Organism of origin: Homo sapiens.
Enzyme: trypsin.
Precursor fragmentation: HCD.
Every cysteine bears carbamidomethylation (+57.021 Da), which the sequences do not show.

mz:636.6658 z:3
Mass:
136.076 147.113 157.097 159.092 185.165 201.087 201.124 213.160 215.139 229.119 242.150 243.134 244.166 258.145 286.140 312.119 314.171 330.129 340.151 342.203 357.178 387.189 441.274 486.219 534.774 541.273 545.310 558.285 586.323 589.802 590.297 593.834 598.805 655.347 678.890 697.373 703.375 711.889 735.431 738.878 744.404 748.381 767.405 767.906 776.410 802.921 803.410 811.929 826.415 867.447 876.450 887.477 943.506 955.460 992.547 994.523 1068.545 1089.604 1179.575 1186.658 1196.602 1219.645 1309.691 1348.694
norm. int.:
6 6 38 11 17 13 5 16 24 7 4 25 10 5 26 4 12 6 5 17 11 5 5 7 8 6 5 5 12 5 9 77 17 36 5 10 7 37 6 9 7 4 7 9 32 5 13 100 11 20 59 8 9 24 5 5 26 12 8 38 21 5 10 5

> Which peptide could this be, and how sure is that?
#1 [Carbamyl]-LEAELLQIEERHQEK, 99%

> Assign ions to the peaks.
147.113	y1
541.273	y4
697.373	y5
826.415	y6
955.460	y7
1068.545	y8
534.774	y8²⁺
1196.602	y9
598.805	y9²⁺
1309.691	y10
655.347	y10²⁺
711.889	y11²⁺
776.410	y12²⁺
811.929	y13²⁺
876.450	y14²⁺
157.097	b1
286.140	b2
357.178	b3
486.219	b4
387.189	y3-NH3
1179.575	y9-NH3
589.802	y9-H2O²⁺
590.297	y9-NH3²⁺
703.375	y11-NH3²⁺
767.405	y12-H2O²⁺
802.921	y13-H2O²⁺
803.410	y13-NH3²⁺
867.447	y14-H2O²⁺
258.145	a2
201.087	int EA
215.139	int EL-CO
242.150	int LQ
243.134	int EL
312.119	int EAE-H2O
314.171	int AEL
330.129	int EAE
767.906	y12-H2O²⁺ iso1

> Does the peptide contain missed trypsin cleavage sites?
1, on the C-terminal side of R11.

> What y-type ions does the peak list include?
y1, y4, y5, y6, y7, y8, y9, y10, y11, y12, y13 and y14.

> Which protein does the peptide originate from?
SWI/SNF-related matrix-associated actin-dependent regulator of chromatin subfamily E member 1 (SMARCE1, Q969G3), residues 241 to 255.

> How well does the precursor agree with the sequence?
Calc. m/z 636.6656, error +0.4 ppm.